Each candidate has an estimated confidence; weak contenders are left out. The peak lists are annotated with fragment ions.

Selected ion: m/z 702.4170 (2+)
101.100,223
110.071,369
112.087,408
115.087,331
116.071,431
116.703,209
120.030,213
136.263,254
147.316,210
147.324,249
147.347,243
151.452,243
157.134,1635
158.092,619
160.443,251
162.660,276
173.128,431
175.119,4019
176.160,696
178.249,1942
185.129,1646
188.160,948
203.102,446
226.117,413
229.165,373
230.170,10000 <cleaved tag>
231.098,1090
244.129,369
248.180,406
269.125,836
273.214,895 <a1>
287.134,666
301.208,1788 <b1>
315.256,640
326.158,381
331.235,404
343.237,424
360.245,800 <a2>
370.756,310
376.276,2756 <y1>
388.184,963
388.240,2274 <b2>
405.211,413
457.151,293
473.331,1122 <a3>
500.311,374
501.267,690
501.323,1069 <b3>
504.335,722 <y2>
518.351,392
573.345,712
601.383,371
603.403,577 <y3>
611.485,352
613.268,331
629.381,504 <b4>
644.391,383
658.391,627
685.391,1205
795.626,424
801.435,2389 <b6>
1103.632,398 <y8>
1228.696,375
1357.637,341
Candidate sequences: {"(+229.16)-ASLQGDVQK(+229.16)": "99%"}
Formula: C55[13C]8H108N14[15N]2O19
Monoisotopic mass: 1402.8186 Da
Precursor mass error: +0.6 ppm
Intensity explained: 45%
Protein match: Kinetochore protein NDC80 homolog (NDC80, O14777)
Location: 301-309
Order not shown by the fragments: G5-D6

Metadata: The sample was prepared from Homo sapiens. Sample conditions: material: secretome (cell culture supernatant). Digestion: trypsin. The instrument was Q Exactive.